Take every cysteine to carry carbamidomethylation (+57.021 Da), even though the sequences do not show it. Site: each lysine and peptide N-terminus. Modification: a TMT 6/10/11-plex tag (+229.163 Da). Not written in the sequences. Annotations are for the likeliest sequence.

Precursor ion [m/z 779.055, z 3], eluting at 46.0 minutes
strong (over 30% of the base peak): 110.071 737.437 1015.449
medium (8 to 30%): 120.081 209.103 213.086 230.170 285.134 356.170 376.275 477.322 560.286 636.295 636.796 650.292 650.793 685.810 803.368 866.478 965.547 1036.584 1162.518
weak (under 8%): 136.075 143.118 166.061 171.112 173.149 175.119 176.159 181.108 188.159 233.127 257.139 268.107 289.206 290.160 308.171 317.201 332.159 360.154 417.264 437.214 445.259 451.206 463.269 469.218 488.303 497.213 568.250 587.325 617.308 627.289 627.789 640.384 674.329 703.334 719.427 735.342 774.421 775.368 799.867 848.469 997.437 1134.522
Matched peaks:
immonium H: 110.071
immonium F: 120.081
immonium Y: 136.075
int AV-CO: 143.118
int AV: 171.112
int HA-CO: 181.108
int HA: 209.103
int PD: 213.086
cleaved tag: 230.170
int FH-CO: 257.139
int FH: 285.134
a1: 289.206
int HAV: 308.171
b1: 317.201
int FHA: 356.170
int PDF: 360.154
y1: 376.275
a2: 417.264
int HAVE: 437.214
b2: 445.259
y2: 477.322
int PDFH: 497.213
b3: 560.286
int PDFHA: 568.250
y8²⁺: 587.325
b4: 617.308
y3: 640.384
b10²⁺: 650.292
b10²⁺ iso1: 650.793
b5: 674.329
b11²⁺: 685.810
y4-H2O: 719.427
b12²⁺: 735.342
y4: 737.437
b13²⁺: 799.867
b6: 803.368
y5-H2O: 848.469
y5: 866.478
y6: 965.547
b8-H2O: 997.437
b8: 1015.449
y7: 1036.584
a9: 1134.522
b9: 1162.518
Top hit: SQN[+0.9840]GGEPDFHAVEPYTK (99%)
Modifications: deamidation on N3
Chemical formula: C98[13C]8H157N23[15N]2O34
Bonds covered: 15 of 16
Protein's organism: Mus musculus
Order taken from the database: P7-D8

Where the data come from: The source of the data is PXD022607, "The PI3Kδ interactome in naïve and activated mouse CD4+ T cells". Origin (species): Mus musculus. Affinity purification of biotin-tagged PI3K p110δ from primary mouse CD4+ T cells, compared with control purifications from BirA-only mice, identifies the p110δ interactome. Purifications from unstimulated and TCR-stimulated cells were compared, and the interactome of naïve CD4+ T cells was compared with that of IL-2-expanded T cell blasts. Three independent experiments were TMT10plex-labelled and pooled. Sample details: material: CD4+ T cell blasts; extract: streptavidin affinity purification; mixed: p110δ-AviTag vs control pull-down, unstimulated vs TCR-stimulated. Proteins were subjected to digestion with trypsin. Note that the data were acquired on Q Exactive Plus with HCD fragmentation.